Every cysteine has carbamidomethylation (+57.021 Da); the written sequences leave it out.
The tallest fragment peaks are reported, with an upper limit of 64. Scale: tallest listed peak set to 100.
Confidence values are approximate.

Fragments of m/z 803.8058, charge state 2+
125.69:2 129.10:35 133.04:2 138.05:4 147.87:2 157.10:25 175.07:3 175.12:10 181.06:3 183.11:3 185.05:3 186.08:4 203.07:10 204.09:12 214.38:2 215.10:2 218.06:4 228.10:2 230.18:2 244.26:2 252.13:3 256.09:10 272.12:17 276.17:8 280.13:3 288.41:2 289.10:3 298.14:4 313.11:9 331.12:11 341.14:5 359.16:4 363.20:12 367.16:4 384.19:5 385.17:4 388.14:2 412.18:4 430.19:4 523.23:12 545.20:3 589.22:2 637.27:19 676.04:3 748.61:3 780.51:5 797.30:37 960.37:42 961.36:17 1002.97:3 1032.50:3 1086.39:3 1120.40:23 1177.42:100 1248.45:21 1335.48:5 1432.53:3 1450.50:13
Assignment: GVDSAGCYCNCSTR
Chance of being right: 99%
Formula: C60H95N21O25S3; Calculated monoisotopic mass: 1605.5970 Da; Precursor mass error: +0.0 ppm; Share of listed intensity explained: 77%; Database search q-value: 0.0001; Observed mass: 1605.597 Da
Peak identities:
125.69 2 none
129.10 35 a2
133.04 2 imm(C(cam))
138.05 4 none
147.87 2 none
157.10 25 b2
175.07 3 int(DS-CO)
175.12 10 y1
181.06 3 none
183.11 3 none
185.05 3 int(DS-H2O)
186.08 4 none
203.07 10 int(DS)
204.09 12 none
214.38 2 none
215.10 2 int(VD)
218.06 4 int(GC)
228.10 2 none
230.18 2 none
244.26 2 none
252.13 3 none
256.09 10 none
272.12 17 b3
276.17 8 y2
280.13 3 none
288.41 2 none
289.10 3 int(AGC)
298.14 4 none
313.11 9 none
331.12 11 int(DSAG)
341.14 5 b4-H2O
359.16 4 b4
363.20 12 y3
367.16 4 none
384.19 5 none
385.17 4 none
388.14 2 none
412.18 4 b5-H2O
430.19 4 b5
523.23 12 y4
545.20 3 none
589.22 2 y9 2+
637.27 19 y5
676.04 3 none
748.61 3 none
780.51 5 none
797.30 37 y6
960.37 42 y7
961.36 17 none
1002.97 3 none
1032.50 3 none
1086.39 3 none
1120.40 23 y8
1177.42 100 y9
1248.45 21 y10
1335.48 5 y11
1432.53 3 none
1450.50 13 y12

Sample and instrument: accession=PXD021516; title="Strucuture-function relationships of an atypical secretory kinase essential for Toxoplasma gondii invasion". Species: Toxoplasma gondii GT1. RON4 immunoprecipitate run into SDS-PAGE gel, in-gel trypsin digestion, nanoLC (Easy nLC 1000, C18) on Q Exactive Plus Orbitrap. The protease used was trypsin. Spectra from Q Exactive Plus.